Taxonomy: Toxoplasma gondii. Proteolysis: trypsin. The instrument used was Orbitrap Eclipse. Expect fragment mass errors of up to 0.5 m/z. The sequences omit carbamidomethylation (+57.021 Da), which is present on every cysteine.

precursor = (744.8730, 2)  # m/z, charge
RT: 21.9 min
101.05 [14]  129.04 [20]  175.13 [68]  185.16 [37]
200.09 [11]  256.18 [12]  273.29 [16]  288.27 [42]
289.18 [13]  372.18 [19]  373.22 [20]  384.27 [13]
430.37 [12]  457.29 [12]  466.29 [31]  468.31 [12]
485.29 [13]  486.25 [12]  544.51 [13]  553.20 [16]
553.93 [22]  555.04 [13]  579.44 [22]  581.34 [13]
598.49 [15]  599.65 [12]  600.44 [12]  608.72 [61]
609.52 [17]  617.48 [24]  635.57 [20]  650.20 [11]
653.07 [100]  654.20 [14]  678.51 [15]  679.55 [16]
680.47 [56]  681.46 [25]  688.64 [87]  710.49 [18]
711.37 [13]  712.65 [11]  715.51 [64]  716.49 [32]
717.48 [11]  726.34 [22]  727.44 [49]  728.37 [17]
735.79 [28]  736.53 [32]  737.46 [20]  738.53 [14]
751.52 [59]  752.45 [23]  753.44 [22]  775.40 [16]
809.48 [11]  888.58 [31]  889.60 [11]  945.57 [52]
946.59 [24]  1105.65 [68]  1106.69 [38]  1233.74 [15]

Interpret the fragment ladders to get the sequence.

Precursor m/z 744.8730, charge 2+, neutral mass 1487.731 Da.

y ladder, starting at 19.018 for water plus a proton, read from the C-terminus:
y1 175.13: +156.11 = R
y? 466.29: +291.16 = maybe C(+57.02) + M, or K/Q + Y; order not shown
y? 579.44: +113.15 = L/I
y? 680.47: +101.03 = T
y? 751.52: +71.05 = A
y? 888.58: +137.06 = H
y? 945.57: +56.99 = G
y? 1105.65: +160.08 = C(+57.02)
y? 1233.74: +128.09 = K/Q
The gap from the last y ion to the whole peptide (MH+) is 255.00, which corresponds to maybe R + V; order not shown

b ladder (N-terminus first), start = proton (1.007):
b2 185.16: +184.15 = maybe A + L/I, or P + S; order not shown
b3 256.18: +71.02 = A
b4 384.27: +128.09 = K/Q
b? 809.48: +425.21 = an unassigned stretch

Reading, N- to C-terminus: <184.15>A(K/Q)CGHATL<291.16>R (unresolved stretches are given as masses). I and L are not distinguished.

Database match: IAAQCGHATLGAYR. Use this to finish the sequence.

IA accounts for the 184.15 gap (calc. 184.121).
GAY accounts for the 291.16 gap (calc. 291.122).
Total: 1487.730 Da calculated, 1487.731 Da from the precursor.

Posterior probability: 99%
Peaks accounted for: y1 = 175.13; y4 = 466.29; y5 = 579.44; y6 = 680.47; y7 = 751.52; y8 = 888.58; y9 = 945.57; y10 = 1105.65; y11 = 1233.74; y11²⁺ = 617.48; y12²⁺ = 653.07; y13²⁺ = 688.64; b2 = 185.16; b3 = 256.18; b4 = 384.27; b8 = 809.48; y10-H2O²⁺ or b5 = 544.51; prec-H2O²⁺ = 735.79; y6 13C = 681.46; y7 13C = 752.45; y8 13C = 889.60; y9 13C = 946.59; y10 13C = 1106.69